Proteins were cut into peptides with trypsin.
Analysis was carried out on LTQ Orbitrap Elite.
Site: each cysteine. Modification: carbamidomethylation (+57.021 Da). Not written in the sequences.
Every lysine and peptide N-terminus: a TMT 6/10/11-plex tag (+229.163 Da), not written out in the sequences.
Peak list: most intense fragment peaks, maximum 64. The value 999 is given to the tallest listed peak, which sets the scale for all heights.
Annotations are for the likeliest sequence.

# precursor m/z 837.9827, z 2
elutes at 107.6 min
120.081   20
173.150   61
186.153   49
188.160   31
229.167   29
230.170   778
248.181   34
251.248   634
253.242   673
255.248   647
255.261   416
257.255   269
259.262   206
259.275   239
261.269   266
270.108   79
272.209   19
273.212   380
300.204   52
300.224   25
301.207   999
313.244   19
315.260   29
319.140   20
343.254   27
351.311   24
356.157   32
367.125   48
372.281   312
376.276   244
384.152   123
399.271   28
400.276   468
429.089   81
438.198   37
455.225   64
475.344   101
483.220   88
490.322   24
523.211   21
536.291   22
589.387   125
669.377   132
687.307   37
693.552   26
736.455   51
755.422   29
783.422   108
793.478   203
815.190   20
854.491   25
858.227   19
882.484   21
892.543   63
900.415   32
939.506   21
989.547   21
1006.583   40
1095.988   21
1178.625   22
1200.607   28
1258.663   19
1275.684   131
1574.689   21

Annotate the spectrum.
y1 +K 376.28, y2 +V 475.34, y3 +N 589.39, y4 +F 736.46, y5 +G 793.48, y6 +V 892.54, y7 +N 1006.58, y9 +GD 1178.63, y10 +P 1275.68, b1 +A 301.21, b2 +V 400.28, b5 +PGD 669.38, b6 +N 783.42, b7 +V 882.48, b8 +G 939.51, b10 +FN 1200.61, y10-NH3 1258.66, a1 273.21, a2 372.28, a6 755.42, a7 854.49, int(PGD) 270.11, int(GFN) 319.14, int(PGDN) 384.15, int(PGDNV) 483.22, imm F 120.08, cleaved tag 230.17

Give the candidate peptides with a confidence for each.
AVPGDNVGFNVK
Estimated confidence: confident

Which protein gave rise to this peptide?
Elongation factor 1-alpha (A0A3Q2DBM8), residues 302 to 313; it is shared, with other genes numbering 1.

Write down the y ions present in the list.
y1, y2, y3, y4, y5, y6, y7, y9 and y10.

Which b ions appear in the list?
b1, b2, b5, b6, b7, b8 and b10.